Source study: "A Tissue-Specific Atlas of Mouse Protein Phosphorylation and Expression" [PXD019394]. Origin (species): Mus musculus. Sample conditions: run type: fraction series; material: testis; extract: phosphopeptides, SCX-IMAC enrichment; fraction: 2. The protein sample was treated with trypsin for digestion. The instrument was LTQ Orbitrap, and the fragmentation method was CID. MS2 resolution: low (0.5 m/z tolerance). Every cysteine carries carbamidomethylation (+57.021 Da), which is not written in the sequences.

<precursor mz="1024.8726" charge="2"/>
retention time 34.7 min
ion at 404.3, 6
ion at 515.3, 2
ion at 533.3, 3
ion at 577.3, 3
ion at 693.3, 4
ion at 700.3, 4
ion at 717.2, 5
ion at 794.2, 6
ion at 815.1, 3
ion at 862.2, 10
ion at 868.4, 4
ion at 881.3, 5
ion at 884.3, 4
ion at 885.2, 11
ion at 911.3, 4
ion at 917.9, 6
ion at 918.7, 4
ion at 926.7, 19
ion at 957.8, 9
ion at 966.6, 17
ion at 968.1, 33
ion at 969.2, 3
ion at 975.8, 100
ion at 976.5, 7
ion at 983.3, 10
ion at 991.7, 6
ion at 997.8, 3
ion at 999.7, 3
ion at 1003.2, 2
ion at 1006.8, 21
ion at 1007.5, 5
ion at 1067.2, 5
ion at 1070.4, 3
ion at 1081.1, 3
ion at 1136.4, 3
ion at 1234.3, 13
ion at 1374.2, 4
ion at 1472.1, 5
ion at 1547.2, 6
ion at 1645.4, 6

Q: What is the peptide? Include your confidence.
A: NIGYES[Phospho]AS[Phospho]VSSTCEPCK
ID confidence: good, 95%

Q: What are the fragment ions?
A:
precursor-H3PO4(2+) 975.8
y8 968.1
y10 1234.3
y15-H3PO4(2+) 862.2
b9-H3PO4 983.3
b14 1645.4
y3 404.3
y6 794.2
y7 881.3
b7-H3PO4 717.2
y9 1067.2
y5 693.3
y15(2+) 911.3
b8-H3PO4 884.3
y12-H3PO4 1374.2
b7 815.1
y10-H3PO4 1136.4
b5 577.3
y8 isotope 969.2
b10-H3PO4 1070.4
y4 533.3
b9 1081.1

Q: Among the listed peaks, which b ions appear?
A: b5, b7, b9 and b14.

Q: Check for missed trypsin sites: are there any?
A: None were missed.